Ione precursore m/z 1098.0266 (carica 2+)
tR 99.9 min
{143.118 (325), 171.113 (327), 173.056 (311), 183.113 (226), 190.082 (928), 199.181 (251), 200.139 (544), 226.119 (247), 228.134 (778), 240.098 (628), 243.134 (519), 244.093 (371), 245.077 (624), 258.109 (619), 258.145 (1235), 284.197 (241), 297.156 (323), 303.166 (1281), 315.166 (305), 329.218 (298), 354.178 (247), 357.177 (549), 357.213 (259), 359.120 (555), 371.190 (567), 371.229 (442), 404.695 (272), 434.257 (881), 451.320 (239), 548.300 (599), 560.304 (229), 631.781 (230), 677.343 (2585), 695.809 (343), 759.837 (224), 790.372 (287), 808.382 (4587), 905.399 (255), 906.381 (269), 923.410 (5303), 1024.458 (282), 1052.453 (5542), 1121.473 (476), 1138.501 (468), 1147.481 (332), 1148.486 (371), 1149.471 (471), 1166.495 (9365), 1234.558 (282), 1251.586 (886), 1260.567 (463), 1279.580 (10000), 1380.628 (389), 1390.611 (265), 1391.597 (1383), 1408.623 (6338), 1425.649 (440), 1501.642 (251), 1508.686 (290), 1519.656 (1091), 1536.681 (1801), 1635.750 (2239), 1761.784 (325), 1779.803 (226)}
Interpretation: (tmtpro)-ENEMDENLEQVSGIIGN, firm
Chemical formula: C84[13C]7H148N22[15N]2O36S
Calculated mass: 2194.0384 Da
Precursor mass error: +0.1 ppm
Intensity explained: 93%
Bonds covered: 14 of 16
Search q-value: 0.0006
From protein: Synaptosomal-associated protein 25 (Snap25, P60881)
Protein's organism: Rattus norvegicus
Observed mass: 2194.039 Da
Peptide ends: one end was not made by the enzyme
Stretches of unproven order: S12-G13, G16-N17
Fragment matches: 143.118 [int(GI-28)]; 171.113 [int(GI)]; 173.056 [y2-17]; 190.082 [y2]; 200.139 [int(NL-28)]; 228.134 [int(NL)]; 240.098 [int(EQ-18)]; 243.134 [int(LE)]; 244.093 [int(NE)]; 245.077 [int(DE)]; 258.109 [int(EQ)]; 258.145 [int(SGI)]; 284.197 [int(GII)]; 297.156 [int(QVS-18)]; 303.166 [y3]; 315.166 [int(QVS)]; 357.177 [int(ENL)]; 357.213 [int(VSGI)]; 359.120 [int(DEN)]; 371.190 [int(LEQ)]; 371.229 [int(SGII)]; 434.257 [b1]; 548.300 [b2]; 560.304 [y6]; 677.343 [b3]; 790.372 [b4-18]; 808.382 [b4]; 905.399 [b5-18]; 906.381 [b5-17]; 923.410 [b5]; 1024.458 [a6]; 1052.453 [b6]; 1138.501 [a7]; 1148.486 [b7-18]; 1149.471 [b7-17]; 1166.495 [b7]; 1251.586 [a8]; 1279.580 [b8]; 1380.628 [a9]; 1390.611 [b9-18]; 1391.597 [b9-17]; 1408.623 [b9]; 1508.686 [a10]; 1519.656 [b10-17]; 1536.681 [b10]; 1635.750 [b11]; 1761.784 [y16]; 1779.803 [b13]

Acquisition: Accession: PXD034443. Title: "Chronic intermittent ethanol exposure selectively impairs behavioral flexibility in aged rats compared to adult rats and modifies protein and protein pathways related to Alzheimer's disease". Biological source: Rattus norvegicus. Experimental condition: material: hippocampus; time: young adult (8 weeks old at start); tmt mix: ethanol gavage and water gavage rats; fraction: 7. Protease used: trypsin. MS used: Q Exactive HF.